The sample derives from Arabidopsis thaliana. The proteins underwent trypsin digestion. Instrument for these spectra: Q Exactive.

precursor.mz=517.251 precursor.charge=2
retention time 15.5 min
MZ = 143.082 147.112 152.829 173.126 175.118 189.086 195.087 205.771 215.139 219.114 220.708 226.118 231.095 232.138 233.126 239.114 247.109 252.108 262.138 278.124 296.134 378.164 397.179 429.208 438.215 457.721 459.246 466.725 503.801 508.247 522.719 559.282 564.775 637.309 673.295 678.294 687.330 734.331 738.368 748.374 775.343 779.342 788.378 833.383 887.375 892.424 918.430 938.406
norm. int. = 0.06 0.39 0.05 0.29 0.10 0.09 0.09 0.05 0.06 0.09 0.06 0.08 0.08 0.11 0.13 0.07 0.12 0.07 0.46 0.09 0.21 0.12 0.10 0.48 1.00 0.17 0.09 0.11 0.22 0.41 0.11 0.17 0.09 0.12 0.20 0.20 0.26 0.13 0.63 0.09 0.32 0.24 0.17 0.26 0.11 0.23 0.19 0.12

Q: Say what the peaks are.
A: 438.22 y7++, 738.37 y6, 429.21 y7-H2O++, 262.14 y2, 508.25 precursor-H2O++, 147.11 y1, 296.13 b3, 673.30 b6, 457.72 y8-H2O++, 378.16 TEF internal, 637.31 y5, 466.73 y8++, 887.38 b8, 397.18 b4, 195.09 GH internal, 278.12 b3-H2O, 231.10 TE internal, 239.11 HT internal

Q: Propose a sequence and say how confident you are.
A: TGHTEFVDK
Reliability: firm, 99%
Next best: nothing close

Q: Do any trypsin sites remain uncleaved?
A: The peptide contains none.

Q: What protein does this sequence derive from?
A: ubiquitinyl hydrolase 1 (AT9943_LOCUS350, A0A7G2DRW9), residues 1072 to 1080 (shared; other genes: 2).

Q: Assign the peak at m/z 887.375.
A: The identity of the m/z 887.375 peak is b8: the first 8 residues (TGHTEFVD), charge 1+.

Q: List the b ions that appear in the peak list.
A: b3, b4, b6 and b8.